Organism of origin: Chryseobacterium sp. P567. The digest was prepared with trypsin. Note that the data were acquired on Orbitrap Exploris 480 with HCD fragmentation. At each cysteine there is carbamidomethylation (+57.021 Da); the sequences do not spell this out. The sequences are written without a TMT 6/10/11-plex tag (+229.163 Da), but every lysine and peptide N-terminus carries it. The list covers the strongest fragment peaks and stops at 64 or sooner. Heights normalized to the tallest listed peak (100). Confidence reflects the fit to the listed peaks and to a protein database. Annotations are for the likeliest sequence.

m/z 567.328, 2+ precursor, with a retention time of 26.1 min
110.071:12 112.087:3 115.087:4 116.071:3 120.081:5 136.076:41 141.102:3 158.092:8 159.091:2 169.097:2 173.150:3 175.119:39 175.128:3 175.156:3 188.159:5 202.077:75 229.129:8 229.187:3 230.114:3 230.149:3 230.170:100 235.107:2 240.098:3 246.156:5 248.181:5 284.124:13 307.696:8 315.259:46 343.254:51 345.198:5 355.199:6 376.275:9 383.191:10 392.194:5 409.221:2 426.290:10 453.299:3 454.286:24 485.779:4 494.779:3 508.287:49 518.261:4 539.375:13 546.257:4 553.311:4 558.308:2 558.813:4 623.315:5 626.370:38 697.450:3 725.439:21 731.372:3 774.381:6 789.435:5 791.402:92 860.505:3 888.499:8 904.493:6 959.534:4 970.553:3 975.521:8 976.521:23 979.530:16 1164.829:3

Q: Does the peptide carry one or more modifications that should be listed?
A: No modifications to list.

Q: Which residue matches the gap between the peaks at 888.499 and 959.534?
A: Between the peaks lies a gap of 71.035, matching alanine (A), for which the residue mass is 71.037.

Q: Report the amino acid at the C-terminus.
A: Arginine, i.e. R.

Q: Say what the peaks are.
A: 112.087 imm(R-17) | 136.076 imm(Y) | 141.102 int PA-28 | 158.092 y1-17 | 169.097 int PA | 175.119 y1 | 229.129 y2-17 | 230.170 whole tag | 235.107 int YA | 246.156 y2 | 284.124 int PAD | 315.259 a1 | 343.254 b1 | 383.191 int PADV | 392.194 y3-17 | 409.221 y3 | 508.287 y4 | 546.257 int PADVY | 558.813 p-17^2 | 623.315 y5 | 626.370 b4 | 725.439 b5 | 774.381 y7-17 | 791.402 y7 | 860.505 a6 | 888.499 b6 | 959.534 b7

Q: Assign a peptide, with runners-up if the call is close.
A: IPADVYAR
Conf.: 99%